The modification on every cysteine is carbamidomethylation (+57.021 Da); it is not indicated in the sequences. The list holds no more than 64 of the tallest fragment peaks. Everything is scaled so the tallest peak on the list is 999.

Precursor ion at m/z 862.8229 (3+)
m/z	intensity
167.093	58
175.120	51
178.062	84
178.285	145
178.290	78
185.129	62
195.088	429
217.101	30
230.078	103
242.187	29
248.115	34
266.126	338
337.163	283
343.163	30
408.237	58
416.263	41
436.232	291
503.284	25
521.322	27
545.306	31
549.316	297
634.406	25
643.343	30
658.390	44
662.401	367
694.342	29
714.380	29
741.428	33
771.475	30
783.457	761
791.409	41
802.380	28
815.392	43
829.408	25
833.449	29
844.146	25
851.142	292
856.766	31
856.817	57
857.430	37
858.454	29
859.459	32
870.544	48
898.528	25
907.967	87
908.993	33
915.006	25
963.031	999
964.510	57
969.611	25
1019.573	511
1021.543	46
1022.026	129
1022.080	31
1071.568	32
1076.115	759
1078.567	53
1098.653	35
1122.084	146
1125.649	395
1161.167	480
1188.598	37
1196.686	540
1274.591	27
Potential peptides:
#1 GHAAVLLPFDPVRDEVVLIEQIR (almost certain)
Formula: C118H192N32O33 | Precursor mass error: +5.4 ppm | Intensity explained: 78% | Bond coverage: 15 of 22 | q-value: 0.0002 | Species: Escherichia coli | Measured neutral mass: 2585.447 Da
Fragment matches: y1 175.120, y3 416.263, y4 545.306, y5 658.390, y6 771.475, y7 870.544, y8 969.611, y9 1098.653, y13++ 783.457, y16++ 963.031, y17++ 1019.573, y18++ 1076.115, y19++ 1125.649, y20++ 1161.167, y21++ 1196.686, b2 195.088, b3 266.126, b4 337.163, b5 436.232, b6 549.316, b7 662.401, b10 1021.543, b3-H2O 248.115, a2 167.093, a5 408.237, a6 521.322, a7 634.406, parent-H2O+++ 856.817

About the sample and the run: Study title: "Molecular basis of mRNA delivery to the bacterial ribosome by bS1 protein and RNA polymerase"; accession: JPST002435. This one is from Escherichia coli. Whole-cell cross-linking of E. coli, RpoB pull-down, digestion, peptide size-exclusion chromatography fractionation; LC-MS/MS on Orbitrap Fusion Lumos. Sample conditions: fraction: peptide SEC fraction 7. The peptides result from digestion with trypsin. Fragment spectra were generated by HCD and measured on Orbitrap Fusion Lumos.